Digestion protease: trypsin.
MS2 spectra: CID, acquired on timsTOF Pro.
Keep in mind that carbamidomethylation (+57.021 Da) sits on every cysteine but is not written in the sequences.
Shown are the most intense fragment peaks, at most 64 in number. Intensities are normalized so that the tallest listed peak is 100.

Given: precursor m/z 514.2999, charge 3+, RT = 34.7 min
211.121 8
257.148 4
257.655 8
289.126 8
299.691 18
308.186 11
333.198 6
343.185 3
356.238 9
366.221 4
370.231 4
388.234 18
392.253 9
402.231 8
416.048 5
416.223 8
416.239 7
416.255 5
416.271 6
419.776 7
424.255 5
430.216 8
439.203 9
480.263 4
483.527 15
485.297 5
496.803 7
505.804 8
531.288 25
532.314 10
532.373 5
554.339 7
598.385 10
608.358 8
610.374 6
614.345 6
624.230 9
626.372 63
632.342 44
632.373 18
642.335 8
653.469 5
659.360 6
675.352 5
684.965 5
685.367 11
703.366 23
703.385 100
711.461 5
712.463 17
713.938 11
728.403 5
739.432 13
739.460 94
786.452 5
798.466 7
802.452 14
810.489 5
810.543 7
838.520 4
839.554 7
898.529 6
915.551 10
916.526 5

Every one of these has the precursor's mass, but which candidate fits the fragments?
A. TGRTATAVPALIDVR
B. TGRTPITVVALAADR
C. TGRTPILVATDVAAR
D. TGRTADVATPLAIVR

Best fit: C

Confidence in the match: 99%
Identified fragments: 257.148 -> b5++, 343.185 -> y7-H2O++, 370.231 -> b7++, 388.234 -> a4+, 416.223 -> b4+, 416.255 -> y4+, 496.803 -> b10-H2O++, 505.804 -> b10++, 531.288 -> y5+, 554.339 -> y11-H2O++, 608.358 -> b6-H2O+, 626.372 -> b6+, 632.342 -> y6+, 685.367 -> y7-H2O+, 703.366 -> y7+, 711.461 -> a7+, 739.460 -> b7+, 802.452 -> y8+, 838.520 -> b8+, 915.551 -> y9+